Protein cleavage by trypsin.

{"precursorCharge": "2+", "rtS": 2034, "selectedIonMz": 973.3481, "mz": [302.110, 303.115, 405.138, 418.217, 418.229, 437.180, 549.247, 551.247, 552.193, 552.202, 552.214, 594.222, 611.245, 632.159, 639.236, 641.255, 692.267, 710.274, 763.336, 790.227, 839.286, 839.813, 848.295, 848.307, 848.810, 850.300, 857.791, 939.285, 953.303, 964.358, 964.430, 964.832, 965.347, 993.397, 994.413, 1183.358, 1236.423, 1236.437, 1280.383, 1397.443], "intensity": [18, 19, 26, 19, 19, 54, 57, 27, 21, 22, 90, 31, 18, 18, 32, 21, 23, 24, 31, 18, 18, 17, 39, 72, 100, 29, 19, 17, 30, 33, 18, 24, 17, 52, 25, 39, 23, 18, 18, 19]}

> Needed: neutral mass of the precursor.
Evaluating 2 × (m/z − 1.00728) gives 1944.682 Da.

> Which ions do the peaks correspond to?
ion	m/z
int WD	302.110
b_3	437.180
y_4	549.247
b_4	552.214
a_5	611.245
b_5	639.236
b_6-H2O	692.267
b_6	710.274
y_6	763.336
y_13-H2O^2+	839.286
y_13^2+	848.307
y_13^2+ 13C	848.810
b_7	953.303
precursor-H2O^2+	964.358
precursor-NH3^2+	964.832
y_8	993.397
b_9	1183.358
y_9	1236.423
b_10-H2O	1280.383
b_11	1397.443

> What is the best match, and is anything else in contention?
SYWDSAY[Phospho]DDDVMENR [firm, 99%]